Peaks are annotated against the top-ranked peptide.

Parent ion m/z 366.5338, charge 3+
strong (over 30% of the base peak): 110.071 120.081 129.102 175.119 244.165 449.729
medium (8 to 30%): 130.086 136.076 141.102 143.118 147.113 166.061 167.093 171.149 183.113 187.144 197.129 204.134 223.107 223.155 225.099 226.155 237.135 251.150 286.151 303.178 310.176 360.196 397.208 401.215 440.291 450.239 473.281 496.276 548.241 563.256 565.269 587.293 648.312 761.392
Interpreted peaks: 147.113 [y1 +K]; 310.176 [y2 +Y]; 397.208 [y3 +S]; 496.276 [y4 +V]; 129.102 [y1-H2O]; 130.086 [y1-NH3]; 141.102 [b3-H2O^2+]; 136.076 [imm. Y]
Interpretation: KIGDTSVSYK [strong, 90%]
Chemical formula: C48H80N12O17; Matched intensity: 27%; Bonds covered: 4 of 9; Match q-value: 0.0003; Observed mass: 1096.580 Da; Order not shown by the fragments: K1-S6

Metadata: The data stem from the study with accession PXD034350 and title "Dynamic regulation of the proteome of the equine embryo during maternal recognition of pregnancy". Organism of origin: Equus caballus. Sample conditions: material: embryo (conceptus). The proteins underwent trypsin digestion. How were the spectra acquired? On Q Exactive HF, using HCD.